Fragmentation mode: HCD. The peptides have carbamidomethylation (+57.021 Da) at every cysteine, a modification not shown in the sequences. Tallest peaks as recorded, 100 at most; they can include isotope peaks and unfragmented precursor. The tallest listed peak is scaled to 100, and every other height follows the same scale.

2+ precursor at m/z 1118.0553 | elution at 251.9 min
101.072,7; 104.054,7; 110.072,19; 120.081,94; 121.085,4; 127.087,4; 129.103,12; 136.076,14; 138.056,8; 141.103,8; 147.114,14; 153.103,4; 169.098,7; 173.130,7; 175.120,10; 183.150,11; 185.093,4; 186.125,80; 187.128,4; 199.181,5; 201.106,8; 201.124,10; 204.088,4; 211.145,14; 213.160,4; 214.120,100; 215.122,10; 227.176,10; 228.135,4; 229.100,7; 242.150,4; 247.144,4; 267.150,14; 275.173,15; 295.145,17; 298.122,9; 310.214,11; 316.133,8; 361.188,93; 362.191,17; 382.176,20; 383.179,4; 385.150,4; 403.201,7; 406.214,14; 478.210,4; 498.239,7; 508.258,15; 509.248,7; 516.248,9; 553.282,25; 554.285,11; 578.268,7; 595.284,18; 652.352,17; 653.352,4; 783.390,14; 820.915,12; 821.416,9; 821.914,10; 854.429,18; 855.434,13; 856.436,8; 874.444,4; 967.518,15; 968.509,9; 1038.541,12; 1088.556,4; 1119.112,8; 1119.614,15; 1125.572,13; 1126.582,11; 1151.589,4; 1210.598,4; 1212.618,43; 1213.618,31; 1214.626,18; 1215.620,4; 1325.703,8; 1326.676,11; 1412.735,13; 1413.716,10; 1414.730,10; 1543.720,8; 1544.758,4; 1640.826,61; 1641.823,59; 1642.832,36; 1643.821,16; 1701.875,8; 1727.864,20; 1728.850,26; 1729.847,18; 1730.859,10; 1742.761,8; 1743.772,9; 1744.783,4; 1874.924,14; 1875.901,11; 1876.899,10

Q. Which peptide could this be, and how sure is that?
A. NVFFSPMSISSALAMVFMGAK - 99%

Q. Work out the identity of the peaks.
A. {"104.054": "imm M", "120.081": "imm F", "121.085": "imm F+i", "129.103": "y1-18", "147.114": "y1", "185.093": "internal SP", "186.125": "a2", "187.128": "a2+i", "201.106": "internal PM-28", "201.124": "y2-17", "214.120": "b2", "215.122": "b2+i", "229.100": "internal PM", "247.144": "internal VF", "267.150": "internal FF-28", "275.173": "y3", "295.145": "internal FF", "298.122": "internal SPM-18", "316.133": "internal SPM", "361.188": "b3", "362.191": "b3+i", "382.176": "internal FFS", "383.179": "internal FFS+i", "406.214": "y4", "508.258": "b4", "516.248": "internal PMSIS", "553.282": "y5", "554.285": "y5+i", "578.268": "b5-17", "595.284": "b5", "652.352": "y6", "653.352": "y6+i", "783.390": "y7", "820.915": "y16^2", "821.416": "y16^2+i", "821.914": "y16^2+2i", "854.429": "y8", "855.434": "y8+i", "856.436": "y8+2i", "967.518": "y9", "1212.618": "y12", "1213.618": "y12+i", "1214.626": "y12+2i", "1215.620": "y12+3i", "1325.703": "y13", "1412.735": "y14", "1640.826": "y16", "1641.823": "y16+i", "1642.832": "y16+2i", "1727.864": "y17", "1874.924": "y18"}

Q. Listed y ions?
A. y1, y3, y4, y5, y6, y7, y8, y9, y12, y13, y14, y16, y17 and y18.

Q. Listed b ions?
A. b2, b3, b4 and b5.